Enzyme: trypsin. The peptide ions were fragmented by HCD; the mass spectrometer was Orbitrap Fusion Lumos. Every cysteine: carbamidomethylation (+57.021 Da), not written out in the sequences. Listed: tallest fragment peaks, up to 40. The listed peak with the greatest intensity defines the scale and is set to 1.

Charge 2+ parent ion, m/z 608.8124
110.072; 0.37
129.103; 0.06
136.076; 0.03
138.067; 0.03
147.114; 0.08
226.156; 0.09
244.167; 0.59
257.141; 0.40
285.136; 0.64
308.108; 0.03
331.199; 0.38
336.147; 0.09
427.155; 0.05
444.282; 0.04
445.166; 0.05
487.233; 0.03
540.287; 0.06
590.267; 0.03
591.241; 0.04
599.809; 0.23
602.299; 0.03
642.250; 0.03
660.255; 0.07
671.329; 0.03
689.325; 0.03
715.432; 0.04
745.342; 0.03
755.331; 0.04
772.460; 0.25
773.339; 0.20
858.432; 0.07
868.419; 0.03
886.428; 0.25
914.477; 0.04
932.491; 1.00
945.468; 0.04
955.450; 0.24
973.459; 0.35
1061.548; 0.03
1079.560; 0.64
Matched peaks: Imm-H at 110.072, y1-H2O at 129.103, y1 at 147.114, y2-H2O at 226.156, y2 at 244.167, a2 at 257.141, b2 at 285.136, int(FC) at 308.108, y3 at 331.199, b3-H2O at 427.155, y4 at 444.282, b3 at 445.166, b9++ at 487.233, y10++ at 540.287, precursor-H2O++ at 599.809, b6-H2O at 642.250, b6 at 660.255, y7 at 715.432, b7-H2O at 755.331, y8 at 772.460, b7 at 773.339, a8 at 858.432, b8-H2O at 868.419, b8 at 886.428, y9-H2O at 914.477, y9 at 932.491, a9 at 945.468, b9-H2O at 955.450, b9 at 973.459, y10-H2O at 1061.548, y10 at 1079.560
Interpretation: HFCGGTLISPK
How sure: confident
Alternatives: nothing close
PTMs: only the fixed ones | Monoisotopic mass: 1215.6070 Da | Error: +2.6 ppm | Explained intensity: 95% | Cleavages seen: 9 of 10 | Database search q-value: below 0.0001 | Neutral mass: 1215.610 Da | Order not shown by the fragments: G5-T6